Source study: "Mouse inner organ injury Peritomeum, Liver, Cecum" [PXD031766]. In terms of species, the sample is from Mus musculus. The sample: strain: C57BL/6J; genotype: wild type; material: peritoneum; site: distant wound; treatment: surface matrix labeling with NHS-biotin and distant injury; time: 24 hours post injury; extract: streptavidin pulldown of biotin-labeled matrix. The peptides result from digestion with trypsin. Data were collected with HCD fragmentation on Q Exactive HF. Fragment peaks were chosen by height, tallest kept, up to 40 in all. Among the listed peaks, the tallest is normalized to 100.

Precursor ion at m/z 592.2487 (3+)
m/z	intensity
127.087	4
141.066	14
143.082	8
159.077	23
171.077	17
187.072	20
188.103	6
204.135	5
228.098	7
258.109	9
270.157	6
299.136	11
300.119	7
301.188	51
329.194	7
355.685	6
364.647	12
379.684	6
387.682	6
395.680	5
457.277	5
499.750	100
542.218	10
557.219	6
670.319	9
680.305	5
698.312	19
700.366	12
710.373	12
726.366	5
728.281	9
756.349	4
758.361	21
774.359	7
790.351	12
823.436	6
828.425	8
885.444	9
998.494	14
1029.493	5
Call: GEP(+15.99)GSP(+15.99)GENGAP(+15.99)GQM(+15.99)GP(+15.99)R
Match confidence: 40%
Peak annotations:
127.087	4	?
141.066	14	?
143.082	8	?
159.077	23	a2
171.077	17	?
187.072	20	b2
188.103	6	?
204.135	5	?
228.098	7	?
258.109	9	?
270.157	6	y2-H2O
299.136	11	?
300.119	7	b3
301.188	51	?
329.194	7	?
355.685	6	?
364.647	12	?
379.684	6	?
387.682	6	?
395.680	5	y7 2+
457.277	5	?
499.750	100	?
542.218	10	?
557.219	6	b6
670.319	9	?
680.305	5	?
698.312	19	?
700.366	12	?
710.373	12	?
726.366	5	?
728.281	9	?
756.349	4	?
758.361	21	?
774.359	7	?
790.351	12	y7
823.436	6	?
828.425	8	?
885.444	9	?
998.494	14	?
1029.493	5	?